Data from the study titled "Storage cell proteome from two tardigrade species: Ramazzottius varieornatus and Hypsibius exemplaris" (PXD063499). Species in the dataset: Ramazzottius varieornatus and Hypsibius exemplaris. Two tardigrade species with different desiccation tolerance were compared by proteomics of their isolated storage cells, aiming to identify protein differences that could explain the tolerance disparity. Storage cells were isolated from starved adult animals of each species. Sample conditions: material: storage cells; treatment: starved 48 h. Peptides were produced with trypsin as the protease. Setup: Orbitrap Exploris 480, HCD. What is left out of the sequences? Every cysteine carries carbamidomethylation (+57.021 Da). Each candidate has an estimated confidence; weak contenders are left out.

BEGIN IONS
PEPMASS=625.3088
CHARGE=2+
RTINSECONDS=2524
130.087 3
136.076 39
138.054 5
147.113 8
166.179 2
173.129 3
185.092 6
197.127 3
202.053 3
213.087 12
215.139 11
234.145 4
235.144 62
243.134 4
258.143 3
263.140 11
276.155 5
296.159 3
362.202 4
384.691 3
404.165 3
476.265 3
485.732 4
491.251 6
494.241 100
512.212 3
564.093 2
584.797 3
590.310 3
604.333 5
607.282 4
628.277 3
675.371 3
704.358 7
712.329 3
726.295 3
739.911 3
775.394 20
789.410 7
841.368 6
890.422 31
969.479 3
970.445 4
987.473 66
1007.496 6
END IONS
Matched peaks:
ion	m/z
y1 +K	147.113
y2 +S	234.145
y3 +Q	362.202
y4 +E	491.251
y5 +L	604.333
y6 +A	675.371
y7 +N	789.410
y9 +AM[Oxidation]	1007.496
b2 +EL	243.134
y1-NH3	130.087
b3-H2O	296.159
b6-H2O	628.277
a2	215.139
Candidate: ELAM[Oxidation]NALEQSK (90%)
Mods: oxidation on M4; Chemical formula: C51H88N14O20S; Theoretical neutral mass: 1248.6020 Da; Precursor mass error: +0.8 ppm; Bonds covered: 8 of 10; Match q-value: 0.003; Observed mass: 1248.603 Da; Stretches of unproven order: E1-L2, A3-M4